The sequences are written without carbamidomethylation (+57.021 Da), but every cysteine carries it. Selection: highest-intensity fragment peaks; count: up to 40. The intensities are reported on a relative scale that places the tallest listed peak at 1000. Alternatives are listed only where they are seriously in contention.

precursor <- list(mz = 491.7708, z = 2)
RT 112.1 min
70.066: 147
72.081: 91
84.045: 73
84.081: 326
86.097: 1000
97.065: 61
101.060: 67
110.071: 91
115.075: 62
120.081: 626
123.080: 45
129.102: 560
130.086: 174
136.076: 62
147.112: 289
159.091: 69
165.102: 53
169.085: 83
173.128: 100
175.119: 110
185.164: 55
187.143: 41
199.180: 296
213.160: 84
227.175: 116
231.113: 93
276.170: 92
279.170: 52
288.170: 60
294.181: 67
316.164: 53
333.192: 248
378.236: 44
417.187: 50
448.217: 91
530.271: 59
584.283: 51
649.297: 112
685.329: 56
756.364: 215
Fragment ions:
- y1 +R, 175.119
- y4 +FFD, 584.283
- y5 +T, 685.329
- y6 +A, 756.364
- b2 +LL, 227.175
- a2, 199.180
- L/I immonium, 86.097
- F immonium, 120.081
Best hit: LLATFFDR
Assignment confidence: very high, 99%
Monoisotopic mass: 981.5284 Da
From protein: Nucleus accumbens-associated protein 2 (Nacc2, Q9DCM7)
Location: 377-384
Neutral mass: 981.527 Da
Order not fixed by the main ion series: F5-D7

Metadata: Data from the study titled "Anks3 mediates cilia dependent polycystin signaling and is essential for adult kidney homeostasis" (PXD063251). Sample organism: Mus musculus. Sample conditions: strain: Pkd1 flox/flox; Pax8rtTA; TetOCre; material: primary kidney cell culture; extract: anti-Anks3 immunoprecipitate, 75 kDa gel band. The digesting enzyme was trypsin. Acquired on Q Exactive Plus.